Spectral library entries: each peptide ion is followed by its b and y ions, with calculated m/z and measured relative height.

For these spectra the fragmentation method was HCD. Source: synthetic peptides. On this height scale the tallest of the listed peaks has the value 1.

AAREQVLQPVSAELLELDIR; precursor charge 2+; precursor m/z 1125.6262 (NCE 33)
175.1190;0.16 [y(1)] 288.2030;1.00 [y(2)] 299.1826;0.03 [b(3)] 403.2299;0.02 [y(3)] 428.2252;0.04 [b(4)] 516.3140;0.07 [y(4)] 645.3566;0.01 [y(5)] 655.3522;0.01 [b(6)] 690.3675;0.04 [b(13)++] 768.4363;0.04 [b(7)]
798.4538;0.02 [y(14)++] 871.5247;0.05 [y(7)] 896.4948;0.11 [b(8)] 1092.6160;0.03 [b(10)] 1158.6365;0.03 [y(10)] 1179.6481;0.04 [b(11)] 1250.6852;0.03 [b(12)] 1354.7577;0.14 [y(12)] 1379.7278;0.05 [b(13)] 1482.8163;0.02 [y(13)]
1734.9385;0.01 [b(16)] 1963.0494;0.09 [b(18)]

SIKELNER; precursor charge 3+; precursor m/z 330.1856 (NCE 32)
175.1190;0.69 [y(1)] 304.1616;0.58 [y(2)] 394.7167;0.17 [y(6)++] 418.2045;0.62 [y(3)] 458.2609;0.24 [b(4)] 531.2885;0.50 [y(4)] 660.3311;1.00 [y(5)]

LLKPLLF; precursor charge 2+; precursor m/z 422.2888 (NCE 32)
166.0863;1.00 [y(1)] 227.1754;0.20 [b(2)] 279.1703;0.26 [y(2)] 355.2704;0.04 [b(3)] 392.2544;0.02 [y(3)] 452.3231;0.52 [b(4)] 489.3072;0.47 [y(4)] 565.4072;0.45 [b(5)] 617.4021;0.61 [y(5)] 678.4913;0.21 [b(6)]
730.4861;0.17 [y(6)]

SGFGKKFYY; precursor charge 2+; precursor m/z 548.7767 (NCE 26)
145.0608;0.15 [b(2)] 182.0812;0.88 [y(1)] 292.1292;0.16 [b(3)] 345.1445;0.48 [y(2)] 349.1506;0.06 [b(4)] 376.7081;0.03 [b(7)++] 403.2158;0.06 [y(6)++] 458.2398;1.00 [b(8)++] 476.7500;0.92 [y(7)++] 477.2456;0.42 [b(5)]
492.2129;0.04 [y(3)] 505.2607;0.48 [y(8)++] 605.3406;0.14 [b(6)] 620.3079;0.14 [y(4)] 748.4028;0.09 [y(5)] 752.4090;0.42 [b(7)] 805.4243;0.56 [y(6)] 915.4723;0.42 [b(8)] 952.4927;0.12 [y(7)] 1009.5142;0.03 [y(8)]

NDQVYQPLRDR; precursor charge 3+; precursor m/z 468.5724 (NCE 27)
175.1190;0.09 [y(1)] 230.0771;0.15 [b(2)] 328.6956;0.15 [y(5)++] 358.1357;0.12 [b(3)] 392.7249;0.14 [y(6)++] 474.2565;1.00 [y(7)++] 523.7907;0.85 [y(8)++] 587.8200;0.73 [y(9)++] 645.3335;0.31 [y(10)++] 656.3839;0.04 [y(5)]

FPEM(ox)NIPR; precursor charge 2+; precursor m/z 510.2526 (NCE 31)
175.1190;0.01 [y(1)] 245.1284;0.05 [b(2)] 272.1717;0.16 [y(2)] 374.1711;0.02 [b(3)] 385.2558;0.02 [y(3)] 388.1920;0.01 [y(6)++] 436.7184;1.00 [y(7)++] 499.2987;0.07 [y(4)] 646.3341;0.10 [y(5)] 748.3334;0.02 [b(6)]
775.3767;0.18 [y(6)] 872.4294;0.09 [y(7)]